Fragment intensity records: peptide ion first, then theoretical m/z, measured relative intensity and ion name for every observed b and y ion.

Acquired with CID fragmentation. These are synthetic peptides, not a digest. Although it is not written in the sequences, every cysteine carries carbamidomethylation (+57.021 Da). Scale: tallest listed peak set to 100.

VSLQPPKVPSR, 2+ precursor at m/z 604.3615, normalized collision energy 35
175.119;1 [y1] / 300.192;2 [b3] / 342.214;2 [y6++]
359.204;11 [y3] / 390.740;27 [y7++] / 425.263;1 [b8++]
428.250;8 [b4] / 454.769;3 [y8++] / 458.272;7 [y4]
473.790;2 [b9++] / 511.311;9 [y9++] / 517.306;3 [b10++]
525.303;28 [b5] / 554.827;8 [y10++] / 586.367;20 [y5]
683.420;12 [y6] / 780.473;100 [y7] / 849.519;8 [b8]
908.531;3 [y8] / 946.572;6 [b9] / 1033.604;5 [b10]

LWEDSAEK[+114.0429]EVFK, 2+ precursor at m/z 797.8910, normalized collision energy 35
294.181;23 [y2] / 300.171;44 [b2] / 393.250;16 [y3]
429.213;11 [b3] / 482.759;3 [y7++] / 522.292;35 [y4]
526.275;7 [y8++] / 537.249;9 [b8++] / 544.240;13 [b4]
583.788;3 [y9++] / 601.770;2 [b9++] / 631.272;12 [b5]
648.309;31 [y10++] / 651.304;7 [b10++] / 702.309;12 [b6]
724.838;12 [b11++] / 741.349;74 [y11++] / 764.430;55 [y5]
831.352;13 [b7] / 893.473;56 [y6] / 964.510;39 [y7]
1051.542;60 [y8] / 1073.490;28 [b8] / 1166.569;64 [y9]
1202.532;15 [b9] / 1295.611;100 [y10] / 1301.601;28 [b10]
1448.669;31 [b11] / 1481.691;2 [y11]

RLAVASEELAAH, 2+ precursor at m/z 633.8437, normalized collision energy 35
227.114;10 [y2] / 298.151;4 [y3] / 299.687;1 [b6++]
341.230;2 [b3] / 411.235;6 [y4] / 414.198;3 [y8++]
428.730;6 [b8++] / 440.298;3 [b4] / 463.733;1 [y9++]
485.272;11 [b9++] / 511.335;9 [b5] / 520.790;11 [b10++]
540.278;6 [y5] / 556.309;5 [b11++] / 598.367;8 [b6]
669.320;1 [y6] / 727.410;8 [b7] / 756.352;2 [y7]
827.389;2 [y8] / 856.452;20 [b8] / 926.458;2 [y9]
969.536;12 [b9] / 997.495;1 [y10] / 1040.573;33 [b10]
1110.579;7 [y11] / 1111.611;100 [b11]

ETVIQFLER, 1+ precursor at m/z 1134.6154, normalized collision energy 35
330.166;2 [b3] / 417.246;5 [y3] / 443.250;8 [b4]
564.314;11 [y4] / 571.309;10 [b5] / 692.373;8 [y5]
718.377;7 [b6] / 805.457;10 [y6] / 831.461;5 [b7]
904.525;10 [y7] / 960.504;5 [b8] / 1005.573;100 [y8]

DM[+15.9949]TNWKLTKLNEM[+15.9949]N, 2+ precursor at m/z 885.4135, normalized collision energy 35
263.070;3 [b2] / 280.096;3 [y2] / 364.117;3 [b3]
409.139;3 [y3] / 478.160;3 [b4] / 503.737;3 [b8++]
523.182;6 [y4] / 553.797;3 [y9++] / 624.326;3 [b10++]
636.266;13 [y5] / 646.837;8 [y10++] / 664.240;26 [b5]
681.348;5 [b11++] / 703.858;3 [y11++] / 745.869;11 [b12++]
754.382;24 [y12++] / 764.361;29 [y6] / 792.334;11 [b6]
819.387;73 [b13++] / 827.900;100 [y13++] / 865.408;34 [y7]
905.419;15 [b7] / 978.492;31 [y8] / 1006.466;21 [b8]
1106.587;18 [y9] / 1134.561;15 [b9] / 1247.645;15 [b10]
1292.667;8 [y10] / 1361.688;10 [b11] / 1490.731;8 [b12]
1507.757;2 [y12]